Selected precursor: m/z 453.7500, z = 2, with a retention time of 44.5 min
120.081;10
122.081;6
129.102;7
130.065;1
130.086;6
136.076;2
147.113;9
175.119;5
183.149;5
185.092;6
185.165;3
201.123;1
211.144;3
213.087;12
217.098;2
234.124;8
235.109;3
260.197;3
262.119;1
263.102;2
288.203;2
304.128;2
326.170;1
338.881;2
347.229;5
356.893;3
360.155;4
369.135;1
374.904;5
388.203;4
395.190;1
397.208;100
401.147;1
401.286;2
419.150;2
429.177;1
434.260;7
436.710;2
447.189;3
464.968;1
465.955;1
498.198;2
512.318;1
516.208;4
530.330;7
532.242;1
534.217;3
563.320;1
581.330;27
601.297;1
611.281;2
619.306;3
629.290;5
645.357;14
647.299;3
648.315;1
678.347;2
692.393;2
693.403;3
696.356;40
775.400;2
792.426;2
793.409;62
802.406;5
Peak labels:
y1 +K: 147.113
y2 +L: 260.197
y3 +S: 347.229
y4 +S: 434.260
y5 +F: 581.330
y6 +D: 696.356
y7 +P: 793.409
y7^2: 397.208
b2 +IP: 211.144
b3 +D: 326.170
b6 +FSS: 647.299
y1-H2O: 129.102
y1-NH3: 130.086
y5-H2O: 563.320
y6-H2O: 678.347
y7-H2O: 775.400
y7-H2O^2: 388.203
b6-H2O: 629.290
a2: 183.149
a6: 619.306
int PD-CO: 185.092
int SL: 201.123
int PD: 213.087
int FS-H2O: 217.098
int FS: 235.109
int DF: 263.102
int PDF: 360.155
int PDFS: 447.189
int PDFSS: 534.217
imm. F: 120.081
Possible identities:
1. IPDFSSLK (99%)
Chemical formula: C42H67N9O13
Error: -0.4 ppm
Matched intensity: 78%
Protein match: Nuclear distribution protein nudE-like 1 (NDEL1, Q9GZM8)
Position in protein: 6-13
Protein's organism: Homo sapiens
Residues whose order the peaks leave open: none

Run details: The sample was taken from Homo sapiens. The peptide ions were fragmented by HCD.